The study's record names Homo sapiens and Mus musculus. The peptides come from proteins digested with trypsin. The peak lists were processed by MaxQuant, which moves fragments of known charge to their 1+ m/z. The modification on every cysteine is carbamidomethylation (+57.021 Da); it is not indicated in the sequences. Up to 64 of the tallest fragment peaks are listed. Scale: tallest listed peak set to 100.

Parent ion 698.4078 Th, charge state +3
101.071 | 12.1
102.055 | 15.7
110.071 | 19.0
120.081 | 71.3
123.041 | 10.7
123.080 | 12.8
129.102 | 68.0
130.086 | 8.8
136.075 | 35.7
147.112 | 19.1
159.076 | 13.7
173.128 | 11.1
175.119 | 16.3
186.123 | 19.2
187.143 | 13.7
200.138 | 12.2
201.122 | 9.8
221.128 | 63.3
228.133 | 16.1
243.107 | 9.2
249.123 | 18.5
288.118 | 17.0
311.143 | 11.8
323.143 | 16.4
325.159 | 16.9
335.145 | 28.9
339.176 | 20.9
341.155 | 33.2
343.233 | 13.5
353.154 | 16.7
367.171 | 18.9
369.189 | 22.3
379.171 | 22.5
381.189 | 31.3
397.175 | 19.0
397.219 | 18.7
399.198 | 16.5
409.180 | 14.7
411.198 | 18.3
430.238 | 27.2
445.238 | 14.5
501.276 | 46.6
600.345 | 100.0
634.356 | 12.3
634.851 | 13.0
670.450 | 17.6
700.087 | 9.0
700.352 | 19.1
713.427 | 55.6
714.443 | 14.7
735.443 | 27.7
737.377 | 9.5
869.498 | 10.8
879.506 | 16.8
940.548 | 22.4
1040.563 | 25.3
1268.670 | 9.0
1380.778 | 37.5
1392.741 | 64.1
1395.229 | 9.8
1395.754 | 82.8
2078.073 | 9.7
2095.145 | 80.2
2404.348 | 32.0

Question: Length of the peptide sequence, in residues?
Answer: Residues: 20.

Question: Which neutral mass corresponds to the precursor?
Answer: Neutral mass: 2092.202 Da; formula: (m/z − 1.00728) × 3.

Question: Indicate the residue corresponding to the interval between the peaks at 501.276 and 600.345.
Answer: Observed 99.069, residue mass 99.068, matched to valine (V).

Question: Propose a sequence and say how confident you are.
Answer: SAEVQKLLNGINIIVATPGR [99%]

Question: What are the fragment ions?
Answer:
101.071: imm. Q
102.055: imm. E
159.076: b2
175.119: y1
288.118: b3
399.198: int(NGIN)
430.238: y4
501.276: y5
600.345: y6
634.356: b12^2
713.427: y7
869.498: b8
940.548: y9
1040.563: b10
1380.778: b13